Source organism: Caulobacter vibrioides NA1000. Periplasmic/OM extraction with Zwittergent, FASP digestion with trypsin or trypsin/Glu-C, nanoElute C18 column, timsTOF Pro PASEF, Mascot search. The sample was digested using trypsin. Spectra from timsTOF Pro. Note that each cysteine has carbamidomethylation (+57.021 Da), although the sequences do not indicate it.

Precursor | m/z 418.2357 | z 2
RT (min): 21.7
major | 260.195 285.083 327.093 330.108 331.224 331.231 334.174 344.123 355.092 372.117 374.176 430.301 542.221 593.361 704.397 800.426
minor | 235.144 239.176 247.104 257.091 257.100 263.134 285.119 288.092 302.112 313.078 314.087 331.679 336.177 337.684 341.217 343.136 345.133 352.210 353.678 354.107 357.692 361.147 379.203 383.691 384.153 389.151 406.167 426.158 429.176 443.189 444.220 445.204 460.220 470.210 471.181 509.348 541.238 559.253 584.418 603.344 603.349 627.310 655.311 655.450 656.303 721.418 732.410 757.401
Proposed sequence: NQYVALK, almost certain
Mods: none; Theoretical neutral mass: 834.4600 Da; Precursor error: -3.7 ppm; Bond coverage: 5 of 6; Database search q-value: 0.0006; Taxon: Caulobacter vibrioides; Order not fixed by the main ion series: L6-K7
Peak identities: 260.195 -> y2+; 331.231 -> y3+; 430.301 -> y4+; 593.361 -> y5+; 721.418 -> y6+; 406.167 -> b3+; 704.397 -> y6-NH3+; 334.174 -> YVA internal